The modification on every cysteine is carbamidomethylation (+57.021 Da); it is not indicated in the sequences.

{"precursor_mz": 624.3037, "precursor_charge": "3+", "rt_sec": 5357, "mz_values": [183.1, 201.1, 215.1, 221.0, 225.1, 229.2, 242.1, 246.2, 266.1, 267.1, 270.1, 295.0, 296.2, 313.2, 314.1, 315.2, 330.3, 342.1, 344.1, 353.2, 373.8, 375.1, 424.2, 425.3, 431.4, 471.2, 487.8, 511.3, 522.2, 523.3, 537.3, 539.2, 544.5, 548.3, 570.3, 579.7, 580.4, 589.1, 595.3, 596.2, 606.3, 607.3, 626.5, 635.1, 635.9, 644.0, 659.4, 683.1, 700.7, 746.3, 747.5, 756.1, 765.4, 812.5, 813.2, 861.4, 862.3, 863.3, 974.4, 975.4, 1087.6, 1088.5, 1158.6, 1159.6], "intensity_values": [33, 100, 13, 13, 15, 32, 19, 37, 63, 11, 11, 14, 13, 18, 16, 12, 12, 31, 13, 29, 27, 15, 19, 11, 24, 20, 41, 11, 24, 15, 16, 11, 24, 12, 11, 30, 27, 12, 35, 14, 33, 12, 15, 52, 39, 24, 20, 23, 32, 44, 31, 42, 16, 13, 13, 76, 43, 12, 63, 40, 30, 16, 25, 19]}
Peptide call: unidentified
Measured neutral mass: 1869.889 Da

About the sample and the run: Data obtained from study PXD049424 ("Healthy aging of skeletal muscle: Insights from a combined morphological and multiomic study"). The sample comes from Homo sapiens. The sample: material: skeletal muscle biopsy; clinical group: healthy (no neuromuscular disorder); extract: whole tissue protein lysate, tryptic digest. Enzymatic digestion was performed using trypsin. Data were collected with HCD fragmentation on Orbitrap Fusion Lumos. Fragment tolerance: 0.5 m/z.